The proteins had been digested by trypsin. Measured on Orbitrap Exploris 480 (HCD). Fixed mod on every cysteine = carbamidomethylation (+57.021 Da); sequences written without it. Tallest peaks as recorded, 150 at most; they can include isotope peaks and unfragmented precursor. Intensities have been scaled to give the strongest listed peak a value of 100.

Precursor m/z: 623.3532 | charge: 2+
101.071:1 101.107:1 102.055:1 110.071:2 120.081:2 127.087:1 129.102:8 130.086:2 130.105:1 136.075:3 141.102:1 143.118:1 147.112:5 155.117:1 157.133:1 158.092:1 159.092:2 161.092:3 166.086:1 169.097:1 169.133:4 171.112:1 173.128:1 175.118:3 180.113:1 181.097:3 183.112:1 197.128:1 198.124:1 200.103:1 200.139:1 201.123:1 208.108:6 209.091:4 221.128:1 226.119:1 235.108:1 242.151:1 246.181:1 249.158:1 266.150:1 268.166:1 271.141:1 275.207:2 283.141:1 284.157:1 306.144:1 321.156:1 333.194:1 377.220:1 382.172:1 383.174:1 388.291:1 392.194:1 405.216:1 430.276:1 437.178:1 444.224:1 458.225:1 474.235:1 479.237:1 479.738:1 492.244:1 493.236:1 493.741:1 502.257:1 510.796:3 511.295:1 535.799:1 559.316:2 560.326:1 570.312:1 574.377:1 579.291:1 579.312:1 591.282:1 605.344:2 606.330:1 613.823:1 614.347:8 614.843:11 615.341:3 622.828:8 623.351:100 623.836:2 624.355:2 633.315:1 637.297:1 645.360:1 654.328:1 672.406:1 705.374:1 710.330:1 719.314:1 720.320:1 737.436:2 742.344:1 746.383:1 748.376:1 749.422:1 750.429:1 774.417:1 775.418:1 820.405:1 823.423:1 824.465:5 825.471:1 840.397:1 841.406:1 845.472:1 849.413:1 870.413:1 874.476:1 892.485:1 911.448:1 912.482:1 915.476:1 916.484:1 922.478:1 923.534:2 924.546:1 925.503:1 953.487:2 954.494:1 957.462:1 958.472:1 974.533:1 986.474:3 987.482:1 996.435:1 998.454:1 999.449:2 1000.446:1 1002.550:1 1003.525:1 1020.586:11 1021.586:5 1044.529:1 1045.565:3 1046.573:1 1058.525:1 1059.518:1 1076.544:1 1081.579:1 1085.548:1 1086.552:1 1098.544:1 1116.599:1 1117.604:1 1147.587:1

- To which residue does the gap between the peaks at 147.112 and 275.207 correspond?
  The spacing comes out at 128.095. That corresponds to lysine (K), residue mass 128.095.

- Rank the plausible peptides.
  1) QPPVSYWLKK: 0.99

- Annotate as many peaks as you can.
  a1 at 101.07, immonium K at 101.11, y1-H2O at 129.10, y1-NH3 at 130.09, y1-H2O+i at 130.11, immonium Y at 136.08, y1 at 147.11, immonium W at 159.09, int(PV-CO) at 169.13, int(PV) at 197.13, a2 at 198.12, b2-H2O at 208.11, b2-NH3 at 209.09, b2 at 226.12, int(PVS-H2O) at 266.15, y2 at 275.21, int(PVS) at 284.16, b3-NH3 at 306.14, y3 at 388.29, b4-NH3 at 405.22, int(SYW) at 437.18, b5-NH3 at 492.24, y8²⁺ at 510.80, y8²⁺+i at 511.30, parent-H2O²⁺ at 614.35, parent-NH3²⁺ at 614.84, parent-NH3²⁺+i at 615.34, parent²⁺ at 623.35, b6-H2O at 654.33, y5 at 737.44, int(PVSYWL) at 746.38, y6 at 824.47, y6+i at 825.47, b7-H2O at 840.40, b7-H2O+i at 841.41, y7 at 923.53, b8-H2O at 953.49, b8-H2O+i at 954.49, y8 at 1020.59, y8+i at 1021.59, b9-H2O at 1081.58

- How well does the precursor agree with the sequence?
  The theoretical m/z is 623.3531, which gives an error of +0.1 ppm.

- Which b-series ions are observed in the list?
  b2.

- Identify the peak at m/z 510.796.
  Ion: y8²⁺. m/z: 510.796. Corresponds to the last 8 residues (PVSYWLKK), charge 2+.

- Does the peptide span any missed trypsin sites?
  Cleavage was missed after K9, for a total of 1.